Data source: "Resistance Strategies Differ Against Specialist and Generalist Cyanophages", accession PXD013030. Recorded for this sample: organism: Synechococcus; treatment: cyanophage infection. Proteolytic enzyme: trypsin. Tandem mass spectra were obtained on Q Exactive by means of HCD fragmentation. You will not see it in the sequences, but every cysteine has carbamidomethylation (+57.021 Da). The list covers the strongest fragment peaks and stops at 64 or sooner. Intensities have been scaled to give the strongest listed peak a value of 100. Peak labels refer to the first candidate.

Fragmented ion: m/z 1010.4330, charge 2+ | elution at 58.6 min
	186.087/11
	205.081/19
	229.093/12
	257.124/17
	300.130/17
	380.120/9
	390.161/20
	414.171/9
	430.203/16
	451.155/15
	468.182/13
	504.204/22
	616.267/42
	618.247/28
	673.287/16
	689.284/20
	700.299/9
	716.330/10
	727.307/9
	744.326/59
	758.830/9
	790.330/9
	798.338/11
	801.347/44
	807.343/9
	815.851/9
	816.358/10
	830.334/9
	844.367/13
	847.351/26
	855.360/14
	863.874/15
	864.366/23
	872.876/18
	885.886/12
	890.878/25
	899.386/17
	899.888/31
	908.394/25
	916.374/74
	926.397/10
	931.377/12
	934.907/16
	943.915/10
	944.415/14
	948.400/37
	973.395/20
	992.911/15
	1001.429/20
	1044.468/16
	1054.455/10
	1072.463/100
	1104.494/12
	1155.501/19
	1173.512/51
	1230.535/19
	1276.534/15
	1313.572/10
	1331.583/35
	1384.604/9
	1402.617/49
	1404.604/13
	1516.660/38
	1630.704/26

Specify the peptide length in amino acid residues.
Residues: 23.

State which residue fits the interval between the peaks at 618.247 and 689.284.
A gap of 71.037 fits alanine (A), residue mass 71.037.

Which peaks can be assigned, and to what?
1072.46 b12, 916.37 b10, 744.33 b8, 1173.51 b13, 1402.62 b16, 801.35 b9, 616.27 b6, 1516.66 b17, 948.40 y11, 1331.58 b15, 899.89 b21-NH3++, 618.25 y7, 847.35 y10, 1630.70 b18, 908.39 b21++, 864.37 b20-NH3++, 504.20 y6, 973.40 b11, 689.28 y8, 390.16 y5, 1001.43 precursor-H2O++, 1230.54 b14, 1155.50 b13-H2O, 205.08 y2, 872.88 b20++, 899.39 b21-H2O++, 300.13 int ANN, 257.12 int GGAA, 1044.47 a12, 430.20 b4, 673.29 b7, 934.91 b22-H2O++, 863.87 b20-H2O++, 1276.53 y15, 944.42 b22++ isotope, 844.37 b19++, 1404.60 y17, 931.38 y11-NH3, 1104.49 y13, 229.09 int NN, 186.09 int AN, 1054.46 b12-H2O, 943.92 b22++, 816.36 b18++ isotope, 716.33 a8, 1313.57 b15-H2O, 1384.60 b16-H2O, 815.85 b18++, 790.33 y9, 807.34 b18-NH3++, 758.83 b17++

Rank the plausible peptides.
TDGRGEGAGN(+0.98)GVTGTANNGGAAD
Assignment confidence: 0.99

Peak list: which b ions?
b4, b6, b7, b8, b9, b10, b11, b12, b13, b14, b15, b16, b17, b18, b19, b20, b21 and b22.

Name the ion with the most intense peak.
mz=1072.463; ion=b12; description=the first 12 residues (TDGRGEGAGNGV), charge 1+

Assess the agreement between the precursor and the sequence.
The calculated m/z equals 1010.4336; accordingly, the error equals -0.6 ppm.

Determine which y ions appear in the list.
y2, y5, y6, y7, y8, y9, y10, y11, y13, y15 and y17.